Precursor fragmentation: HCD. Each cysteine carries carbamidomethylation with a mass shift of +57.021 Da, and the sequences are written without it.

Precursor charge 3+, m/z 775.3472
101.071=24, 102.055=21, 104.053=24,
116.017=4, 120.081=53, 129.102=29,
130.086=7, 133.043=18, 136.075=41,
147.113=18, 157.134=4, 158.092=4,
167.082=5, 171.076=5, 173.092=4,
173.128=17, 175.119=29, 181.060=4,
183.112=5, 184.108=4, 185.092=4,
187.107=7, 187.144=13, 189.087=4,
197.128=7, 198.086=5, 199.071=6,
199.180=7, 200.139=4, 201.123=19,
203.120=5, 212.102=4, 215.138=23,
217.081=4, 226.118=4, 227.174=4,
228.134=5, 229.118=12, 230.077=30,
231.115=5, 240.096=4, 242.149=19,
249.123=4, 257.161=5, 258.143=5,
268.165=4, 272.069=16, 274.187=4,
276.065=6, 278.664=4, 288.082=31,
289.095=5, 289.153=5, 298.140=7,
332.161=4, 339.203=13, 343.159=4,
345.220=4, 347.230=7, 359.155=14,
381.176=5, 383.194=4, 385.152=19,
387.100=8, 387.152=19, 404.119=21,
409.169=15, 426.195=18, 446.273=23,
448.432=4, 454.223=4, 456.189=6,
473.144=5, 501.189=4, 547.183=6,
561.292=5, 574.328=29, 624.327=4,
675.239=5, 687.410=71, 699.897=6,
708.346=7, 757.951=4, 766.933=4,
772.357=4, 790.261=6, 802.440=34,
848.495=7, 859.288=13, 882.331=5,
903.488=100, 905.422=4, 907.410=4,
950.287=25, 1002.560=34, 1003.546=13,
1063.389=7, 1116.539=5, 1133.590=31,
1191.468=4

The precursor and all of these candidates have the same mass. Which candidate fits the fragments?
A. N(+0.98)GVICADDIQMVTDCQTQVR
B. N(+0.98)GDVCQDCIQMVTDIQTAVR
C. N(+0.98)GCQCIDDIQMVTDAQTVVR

B, sequence N(+0.98)GDVCQDCIQMVTDIQTAVR. Tally of matched b and y ions: 2 for A, 17 for B and 3 for C.

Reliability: 0.99
Ion assignments: 903.488 = y8; 687.410 = y6; 802.440 = y7; 1002.560 = y9; 1133.590 = y10; 288.082 = b3; 574.328 = y5; 175.119 = y1; 950.287 = b8; 101.071 = Imm-Q; 104.053 = Imm-M; 446.273 = y4; 387.152 = b4; 133.043 = Imm-C(cam); 359.155 = a4; 1063.389 = b9; 790.261 = b7; 547.183 = b5; 675.239 = b6; 257.161 = y2-NH3; 332.161 = int MVT; 274.187 = y2; 158.092 = y1-NH3; 345.220 = y3; 278.664 = y5-H2O++